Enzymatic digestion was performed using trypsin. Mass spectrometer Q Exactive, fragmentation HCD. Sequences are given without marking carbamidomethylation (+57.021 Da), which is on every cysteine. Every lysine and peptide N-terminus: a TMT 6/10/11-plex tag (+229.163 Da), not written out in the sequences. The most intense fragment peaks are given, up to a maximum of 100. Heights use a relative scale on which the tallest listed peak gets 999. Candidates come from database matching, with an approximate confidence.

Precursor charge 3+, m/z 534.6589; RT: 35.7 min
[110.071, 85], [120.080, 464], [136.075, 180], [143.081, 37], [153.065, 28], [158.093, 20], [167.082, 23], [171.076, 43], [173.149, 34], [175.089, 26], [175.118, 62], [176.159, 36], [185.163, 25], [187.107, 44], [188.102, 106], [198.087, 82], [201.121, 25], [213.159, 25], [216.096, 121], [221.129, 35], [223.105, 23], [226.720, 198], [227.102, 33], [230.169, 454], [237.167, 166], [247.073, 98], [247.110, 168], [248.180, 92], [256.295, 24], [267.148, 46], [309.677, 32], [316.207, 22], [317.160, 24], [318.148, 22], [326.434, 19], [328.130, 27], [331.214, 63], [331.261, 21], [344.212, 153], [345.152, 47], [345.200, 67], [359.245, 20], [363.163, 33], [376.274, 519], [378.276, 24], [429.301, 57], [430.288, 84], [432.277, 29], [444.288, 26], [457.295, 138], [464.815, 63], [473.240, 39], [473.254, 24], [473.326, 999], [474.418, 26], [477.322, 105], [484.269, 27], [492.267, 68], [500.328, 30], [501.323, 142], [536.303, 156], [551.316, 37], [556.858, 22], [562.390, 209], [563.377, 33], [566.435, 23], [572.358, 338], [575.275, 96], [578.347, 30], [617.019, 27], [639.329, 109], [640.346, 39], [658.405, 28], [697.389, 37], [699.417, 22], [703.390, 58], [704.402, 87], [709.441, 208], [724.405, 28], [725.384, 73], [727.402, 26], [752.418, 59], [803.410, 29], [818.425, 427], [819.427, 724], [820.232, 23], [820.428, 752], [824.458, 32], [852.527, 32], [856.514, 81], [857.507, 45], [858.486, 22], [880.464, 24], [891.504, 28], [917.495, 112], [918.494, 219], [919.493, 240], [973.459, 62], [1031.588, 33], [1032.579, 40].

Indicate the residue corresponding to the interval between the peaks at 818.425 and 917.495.
Spacing 99.070 -> valine (V), residue mass 99.068.

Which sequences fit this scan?
  TVAAMDVLVPK [99%]

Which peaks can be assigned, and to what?
* 473.326 = y2
* 376.274 = y1
* 230.169 = tag ion
* 818.425 = b6
* 572.358 = b4
* 237.167 = y2++
* 501.323 = b3
* 917.495 = b7
* 430.288 = b2
* 331.214 = b1
* 703.390 = b5
* 551.316 = y8++
* 359.245 = y1-NH3

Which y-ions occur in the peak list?
y1, y2 and y8.

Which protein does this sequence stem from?
Asparagine--tRNA ligase, cytoplasmic 1 (SYNC1, Q9SW96), residues 482 to 492; number of other genes with the same peptide: 5.

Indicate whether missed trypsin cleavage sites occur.
None present.

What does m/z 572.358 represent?
The peak at m/z 572.358 is assigned to b4, which represents the first 4 residues (TVAA), charge 1+.